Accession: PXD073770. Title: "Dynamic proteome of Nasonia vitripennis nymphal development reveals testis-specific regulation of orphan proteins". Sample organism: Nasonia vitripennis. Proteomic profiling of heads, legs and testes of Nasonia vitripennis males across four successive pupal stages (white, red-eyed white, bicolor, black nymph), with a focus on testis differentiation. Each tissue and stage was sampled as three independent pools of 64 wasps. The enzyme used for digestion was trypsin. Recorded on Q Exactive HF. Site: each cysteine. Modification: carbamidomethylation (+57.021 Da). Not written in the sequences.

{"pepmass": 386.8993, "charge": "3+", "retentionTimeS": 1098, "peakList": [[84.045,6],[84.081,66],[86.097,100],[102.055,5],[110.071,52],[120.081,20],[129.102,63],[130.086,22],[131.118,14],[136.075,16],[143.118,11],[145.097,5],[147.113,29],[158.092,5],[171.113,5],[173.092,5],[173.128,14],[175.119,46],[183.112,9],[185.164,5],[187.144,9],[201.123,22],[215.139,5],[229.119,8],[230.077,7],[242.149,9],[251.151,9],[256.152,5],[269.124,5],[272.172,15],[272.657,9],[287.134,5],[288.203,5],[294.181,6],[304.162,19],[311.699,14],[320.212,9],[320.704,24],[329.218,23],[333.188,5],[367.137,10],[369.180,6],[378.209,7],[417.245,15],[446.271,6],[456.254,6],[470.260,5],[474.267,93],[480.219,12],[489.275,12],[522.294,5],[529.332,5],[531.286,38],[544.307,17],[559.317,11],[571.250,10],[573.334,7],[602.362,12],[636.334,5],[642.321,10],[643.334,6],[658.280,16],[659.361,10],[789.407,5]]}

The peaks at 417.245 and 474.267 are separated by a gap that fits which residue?
Here the gap is 57.022, a match for glycine (G) with its residue mass of 57.021.

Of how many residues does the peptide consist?
Length: 10 residues.

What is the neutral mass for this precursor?
With 1.00728 as the proton mass, (m/z − 1.00728) × 3 = 1157.676 Da.

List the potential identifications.
KLKDTVGIER, 99%

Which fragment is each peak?
immonium E-18	84.045
immonium K-17	84.081
immonium L/I	86.097
immonium E	102.055
y1-17	158.092
y1	175.119
y2-17	287.134
y2	304.162
y3	417.245
y4-18	456.254
y4	474.267
y5	573.334
y7	789.407